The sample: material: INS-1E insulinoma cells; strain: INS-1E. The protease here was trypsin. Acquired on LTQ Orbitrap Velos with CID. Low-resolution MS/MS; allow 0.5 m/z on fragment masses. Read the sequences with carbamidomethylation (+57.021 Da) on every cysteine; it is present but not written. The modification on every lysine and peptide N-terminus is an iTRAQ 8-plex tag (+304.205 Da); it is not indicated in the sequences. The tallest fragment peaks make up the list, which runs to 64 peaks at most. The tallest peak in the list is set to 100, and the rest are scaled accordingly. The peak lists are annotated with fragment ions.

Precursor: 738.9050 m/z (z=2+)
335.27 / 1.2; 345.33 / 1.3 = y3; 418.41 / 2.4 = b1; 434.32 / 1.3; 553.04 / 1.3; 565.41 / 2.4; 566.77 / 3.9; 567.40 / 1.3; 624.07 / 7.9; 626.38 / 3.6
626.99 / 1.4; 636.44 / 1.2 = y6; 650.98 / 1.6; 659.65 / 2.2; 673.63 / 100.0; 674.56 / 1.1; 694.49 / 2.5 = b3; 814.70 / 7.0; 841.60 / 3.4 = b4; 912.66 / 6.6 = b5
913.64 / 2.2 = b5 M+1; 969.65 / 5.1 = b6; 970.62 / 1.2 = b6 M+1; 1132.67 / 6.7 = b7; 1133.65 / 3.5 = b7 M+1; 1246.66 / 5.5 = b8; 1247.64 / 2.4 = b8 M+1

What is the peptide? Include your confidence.
LFEFAGYNVL
Confidence in the match: very strong

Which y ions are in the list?
y3 and y6.

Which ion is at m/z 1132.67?
The signal at m/z 1132.67 is annotated b7: the first 7 residues (LFEFAGY), charge 1+.